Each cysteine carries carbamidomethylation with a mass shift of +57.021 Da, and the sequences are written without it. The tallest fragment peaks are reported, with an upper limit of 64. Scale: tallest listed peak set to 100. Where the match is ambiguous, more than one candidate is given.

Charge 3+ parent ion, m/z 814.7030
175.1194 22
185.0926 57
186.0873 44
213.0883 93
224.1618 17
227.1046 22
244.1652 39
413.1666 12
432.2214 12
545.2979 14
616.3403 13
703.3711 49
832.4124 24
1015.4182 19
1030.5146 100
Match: NAPDPEADKETEDPTESAIQER (prob. 90%)
PTMs: none; Calculated monoisotopic mass: 2441.0830 Da; Precursor error: +1.7 ppm; Share of listed intensity explained: 86%; Backbone bonds with an ion: 8 of 21; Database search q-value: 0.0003; Source protein: DUF1760-domain-containing protein (SMACR_06706, A0A8S8ZS71); Organism: Sordaria macrospora; Neutral mass: 2441.087 Da
Assigned peaks:
- y9, 1030.51
- int. PD, 213.09
- int. PD-CO, 185.09
- y6, 703.37
- b2, 186.09
- y7, 832.41
- y1, 175.12
- int. PE, 227.10
- y4, 545.30
- y5, 616.34
- int. DPEA, 413.17
- y3, 432.22

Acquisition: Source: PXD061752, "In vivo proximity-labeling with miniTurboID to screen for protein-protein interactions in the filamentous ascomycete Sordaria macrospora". The specimen is from Sordaria macrospora. Sample conditions: material: mycelium, biotin affinity-enriched proteins; medium: Biomalt maize medium. Protein cleavage by trypsin. Measurements were performed with Q Exactive HF as the instrument. Charge deconvolution was applied to those fragments whose charge was readable.